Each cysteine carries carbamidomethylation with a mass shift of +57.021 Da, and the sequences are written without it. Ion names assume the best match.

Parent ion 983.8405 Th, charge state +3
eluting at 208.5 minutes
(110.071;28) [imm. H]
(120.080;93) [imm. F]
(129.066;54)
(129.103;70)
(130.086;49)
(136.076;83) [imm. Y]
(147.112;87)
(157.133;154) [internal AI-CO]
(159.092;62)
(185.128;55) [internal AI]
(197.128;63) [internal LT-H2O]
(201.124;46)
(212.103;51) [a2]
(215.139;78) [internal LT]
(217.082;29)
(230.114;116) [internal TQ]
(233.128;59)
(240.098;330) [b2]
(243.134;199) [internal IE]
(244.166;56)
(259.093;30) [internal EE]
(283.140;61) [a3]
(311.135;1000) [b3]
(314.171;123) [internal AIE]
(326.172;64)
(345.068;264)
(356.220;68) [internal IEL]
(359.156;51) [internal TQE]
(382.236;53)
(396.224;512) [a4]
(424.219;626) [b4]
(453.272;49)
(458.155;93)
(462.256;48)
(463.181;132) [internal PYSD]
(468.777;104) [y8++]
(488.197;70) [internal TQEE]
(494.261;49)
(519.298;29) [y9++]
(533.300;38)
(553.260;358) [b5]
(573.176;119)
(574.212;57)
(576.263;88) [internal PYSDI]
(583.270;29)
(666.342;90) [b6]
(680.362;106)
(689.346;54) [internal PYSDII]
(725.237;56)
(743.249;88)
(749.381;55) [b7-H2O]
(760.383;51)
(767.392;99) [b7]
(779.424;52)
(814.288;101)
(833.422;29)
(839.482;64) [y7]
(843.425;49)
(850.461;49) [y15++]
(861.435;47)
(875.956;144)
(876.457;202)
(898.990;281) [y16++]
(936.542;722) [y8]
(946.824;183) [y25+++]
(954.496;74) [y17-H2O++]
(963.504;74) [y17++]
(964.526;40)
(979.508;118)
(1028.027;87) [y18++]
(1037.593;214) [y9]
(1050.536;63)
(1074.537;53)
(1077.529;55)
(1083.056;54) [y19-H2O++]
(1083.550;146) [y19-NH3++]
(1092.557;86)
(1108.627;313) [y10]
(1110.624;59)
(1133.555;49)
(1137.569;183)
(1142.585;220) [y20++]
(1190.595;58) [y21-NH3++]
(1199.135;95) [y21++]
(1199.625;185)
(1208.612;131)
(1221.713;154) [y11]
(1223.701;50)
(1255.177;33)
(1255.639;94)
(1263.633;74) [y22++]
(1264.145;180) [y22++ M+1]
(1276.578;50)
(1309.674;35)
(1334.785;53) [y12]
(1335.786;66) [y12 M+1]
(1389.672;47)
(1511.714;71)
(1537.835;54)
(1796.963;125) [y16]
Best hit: [Gln->pyro-Glu]-QQAIELTQEEPYSDIIATPGPRFHII
Chance of being right: 0.99
Error: +2.6 ppm | Intensity explained: 68% | Bonds covered: 17 of 25 | From protein: Double-strand-break repair protein rad21 homolog (RAD21, O60216) | Protein positions: 606-631 | Taxon: Homo sapiens | Residues the ladder does not order: Y12-D14, G20-I26

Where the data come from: The sample is from Homo sapiens. Recorded for this sample: method: Q Exactive, LC-MS/MS. MS2 fragmentation method: HCD.